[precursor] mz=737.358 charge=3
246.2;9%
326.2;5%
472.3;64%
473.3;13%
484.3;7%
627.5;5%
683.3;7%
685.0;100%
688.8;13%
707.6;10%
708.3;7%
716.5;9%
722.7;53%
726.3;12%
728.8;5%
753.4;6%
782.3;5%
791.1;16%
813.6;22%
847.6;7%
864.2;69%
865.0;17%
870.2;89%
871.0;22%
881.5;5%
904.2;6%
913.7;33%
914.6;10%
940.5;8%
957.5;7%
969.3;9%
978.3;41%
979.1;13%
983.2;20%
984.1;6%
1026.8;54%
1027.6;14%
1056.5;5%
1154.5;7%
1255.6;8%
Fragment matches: y18^3+ (685.0) | b15^2+ (870.2) | y15^2+ (864.2) | y4 (472.3) | y18^2+ (1026.8) | y17^2+ (978.3) | y16^2+ (913.7) | y14^2+ (813.6) | b17^2+ (983.2) | y4 M+1 (473.3) | y13^2+ (726.3) | y2 (246.2) | y6 (716.5) | y17-H2O^2+ (969.3) | y8 (940.5) | b8 (957.5) | y10 (1154.5) | b4 (484.3) | b9 (1056.5)
What it could be:
1. [Carbamidomethyl]-TPEVTC[Propionamide]VVVDVSHEDPEVK, 80%
2. another sequence or form, 20%
Measured neutral mass: 2209.052 Da

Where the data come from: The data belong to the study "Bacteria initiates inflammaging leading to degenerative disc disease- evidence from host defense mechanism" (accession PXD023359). The origin of the sample is Homo sapiens. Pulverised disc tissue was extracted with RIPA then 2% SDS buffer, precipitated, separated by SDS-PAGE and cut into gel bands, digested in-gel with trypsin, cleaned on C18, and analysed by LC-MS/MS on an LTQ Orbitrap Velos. Experimental condition: clinical group: degenerated disc. Proteins were proteolysed with trypsin. Spectra from LTQ Orbitrap Velos, fragmentation method CID. Low-resolution MS/MS; allow 0.5 m/z on fragment masses.